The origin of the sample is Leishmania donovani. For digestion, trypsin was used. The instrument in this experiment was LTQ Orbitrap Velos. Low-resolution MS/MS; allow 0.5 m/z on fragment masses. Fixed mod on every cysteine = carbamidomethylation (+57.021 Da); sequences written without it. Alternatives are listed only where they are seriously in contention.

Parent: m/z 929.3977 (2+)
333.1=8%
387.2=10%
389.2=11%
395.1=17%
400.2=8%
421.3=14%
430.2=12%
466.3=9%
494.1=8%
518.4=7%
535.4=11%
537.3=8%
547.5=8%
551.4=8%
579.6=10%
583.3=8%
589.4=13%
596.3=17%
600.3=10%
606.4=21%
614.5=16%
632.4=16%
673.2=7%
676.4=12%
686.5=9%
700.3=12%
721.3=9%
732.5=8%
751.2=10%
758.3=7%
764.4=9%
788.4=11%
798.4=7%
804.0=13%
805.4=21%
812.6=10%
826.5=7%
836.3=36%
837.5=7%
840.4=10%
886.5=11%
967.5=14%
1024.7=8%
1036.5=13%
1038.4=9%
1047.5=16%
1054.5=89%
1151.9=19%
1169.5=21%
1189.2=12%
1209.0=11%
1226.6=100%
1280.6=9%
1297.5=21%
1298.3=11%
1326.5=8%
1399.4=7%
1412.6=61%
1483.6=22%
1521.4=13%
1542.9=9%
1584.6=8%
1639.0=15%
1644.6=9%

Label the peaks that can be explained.
m/z 421.3: y3
m/z 518.4: y4-17
m/z 535.4: y4
m/z 606.4: y5
m/z 632.4: b6
m/z 721.3: y6
m/z 836.3: y7
m/z 837.5: y7 M+1
m/z 967.5: y8
m/z 1036.5: y9-18
m/z 1054.5: y9
m/z 1169.5: y10
m/z 1226.6: y11
m/z 1280.6: y12-17
m/z 1297.5: y12
m/z 1298.3: y12 M+1
m/z 1412.6: y13
m/z 1483.6: y14
m/z 1584.6: b15

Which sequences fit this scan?
LTCADAGDSMDDANFVR [99%]

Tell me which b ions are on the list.
b6 and b15.

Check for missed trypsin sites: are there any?
No missed cleavages.